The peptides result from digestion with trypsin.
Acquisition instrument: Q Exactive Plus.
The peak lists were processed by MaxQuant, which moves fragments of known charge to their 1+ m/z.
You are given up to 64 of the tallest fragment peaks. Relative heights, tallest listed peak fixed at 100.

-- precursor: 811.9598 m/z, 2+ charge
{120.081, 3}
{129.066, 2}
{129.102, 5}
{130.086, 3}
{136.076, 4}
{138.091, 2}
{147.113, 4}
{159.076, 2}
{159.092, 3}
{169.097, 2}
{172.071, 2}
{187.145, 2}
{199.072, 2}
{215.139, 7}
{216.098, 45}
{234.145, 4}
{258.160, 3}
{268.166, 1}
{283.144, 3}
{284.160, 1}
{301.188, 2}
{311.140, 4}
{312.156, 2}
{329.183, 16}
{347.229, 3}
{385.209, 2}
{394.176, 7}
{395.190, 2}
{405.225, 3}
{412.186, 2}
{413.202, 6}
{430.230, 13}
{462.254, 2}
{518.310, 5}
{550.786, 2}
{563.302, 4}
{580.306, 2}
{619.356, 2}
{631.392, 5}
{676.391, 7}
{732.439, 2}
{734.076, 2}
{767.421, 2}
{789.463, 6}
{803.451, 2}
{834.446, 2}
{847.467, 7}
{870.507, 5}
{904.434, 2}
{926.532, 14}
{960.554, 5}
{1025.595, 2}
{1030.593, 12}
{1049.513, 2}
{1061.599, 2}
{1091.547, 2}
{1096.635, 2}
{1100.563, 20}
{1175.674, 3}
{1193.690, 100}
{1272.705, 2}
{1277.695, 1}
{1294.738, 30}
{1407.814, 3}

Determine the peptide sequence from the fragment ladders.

Precursor record: m/z 811.9598 | charge 2+ | neutral mass 1621.905 Da.

y series, C-terminal residue first, counted from water plus a proton (19.018):
y1 147.113: +128.095 = K
y2 234.145: +87.032 = S
y3 347.229: +113.084 = L/I
y4 462.254: +115.025 = D
y5 563.302: +101.048 = T
y6 676.391: +113.089 = L/I
y7 789.463: +113.072 = L/I
y8 926.532: +137.069 = H
y9 1025.595: +99.063 = V
y10 1096.635: +71.040 = A
y11 1193.690: +97.055 = P
y12 1294.738: +101.048 = T
y13 1407.814: +113.076 = L/I
The whole peptide (MH+) lies 215.10 above the last y ion, matching possibly N + T, or Q + S (order not shown)

b ions in order from the N-terminus, measured from a proton (1.007):
b2 216.098: +215.091 = possibly N + T, or Q + S (order not shown)
b3 329.183: +113.085 = L/I
b4 430.230: +101.047 = T
b? 834.446: +404.216 = a gap, left open

So far the sequence reads {215.091}LTPAVHLLTDLSK, with masses in place of the unread parts. Mass does not tell L from I, so L stands for either.

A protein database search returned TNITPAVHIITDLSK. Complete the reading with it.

TN weighs 215.091, for the gap of 215.091.
Total: 1621.904 Da calculated, 1621.905 Da from the precursor.

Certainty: confident
Fragment ions:
147.113: y1 +K
234.145: y2 +S
347.229: y3 +L
462.254: y4 +D
563.302: y5 +T
676.391: y6 +I
789.463: y7 +I
926.532: y8 +H
1025.595: y9 +V
1096.635: y10 +A
1193.690: y11 +P
1294.738: y12 +T
1407.814: y13 +I
216.098: b2 +TN
329.183: b3 +I
430.230: b4 +T
834.446: b8
129.102: y1-H2O
130.086: y1-NH3
1175.674: y11-H2O
1277.695: y12-NH3
199.072: b2-NH3
312.156: b3-NH3
413.202: b4-NH3
580.306: b6-H2O
301.188: a3
803.451: precursor-NH3(2+)
169.097: int. PA
187.145: int. IT-CO
215.139: int. IT
268.166: int. PAV
405.225: int. PAVH
518.310: int. PAVHI
631.392: int. PAVHII